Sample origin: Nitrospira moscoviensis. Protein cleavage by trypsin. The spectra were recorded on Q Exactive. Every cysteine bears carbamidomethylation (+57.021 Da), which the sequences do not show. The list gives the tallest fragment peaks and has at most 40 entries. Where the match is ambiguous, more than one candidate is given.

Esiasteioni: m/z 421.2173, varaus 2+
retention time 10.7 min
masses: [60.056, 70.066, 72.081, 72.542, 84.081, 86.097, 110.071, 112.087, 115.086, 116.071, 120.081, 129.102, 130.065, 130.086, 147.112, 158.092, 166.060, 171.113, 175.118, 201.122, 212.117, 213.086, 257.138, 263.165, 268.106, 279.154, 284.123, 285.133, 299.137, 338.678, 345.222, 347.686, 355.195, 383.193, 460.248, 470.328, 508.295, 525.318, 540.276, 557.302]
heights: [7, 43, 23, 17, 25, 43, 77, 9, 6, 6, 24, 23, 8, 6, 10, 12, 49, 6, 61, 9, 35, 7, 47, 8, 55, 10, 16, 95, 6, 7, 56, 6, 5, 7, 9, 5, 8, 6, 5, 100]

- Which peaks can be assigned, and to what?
  m/z 175.118: y1 +R
m/z 345.222: y3 +AV
m/z 460.248: y4 +D
m/z 557.302: y5 +P
m/z 279.154: y5(2+)
m/z 347.686: y6(2+) +H
m/z 285.133: b2 +FH
m/z 158.092: y1-NH3
m/z 540.276: y5-NH3
m/z 338.678: y6-H2O(2+)
m/z 257.138: a2
m/z 171.113: int(AV)
m/z 213.086: int(PD)
m/z 284.123: int(PDA)
m/z 383.193: int(PDAV)
m/z 70.066: Imm-P
m/z 72.081: Imm-V
m/z 110.071: Imm-H
m/z 112.087: Imm-R-NH3
m/z 120.081: Imm-F

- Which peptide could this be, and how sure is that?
  - FHPDAVR (confidence 99%)

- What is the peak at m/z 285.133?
  m/z 285.133: b2, the first 2 residues (FH), charge 1+.

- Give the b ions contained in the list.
  b2.

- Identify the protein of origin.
  Cobalt-precorrin-8X methylmutase (cbiC, A0A0K2GAX8), residues 57 to 63.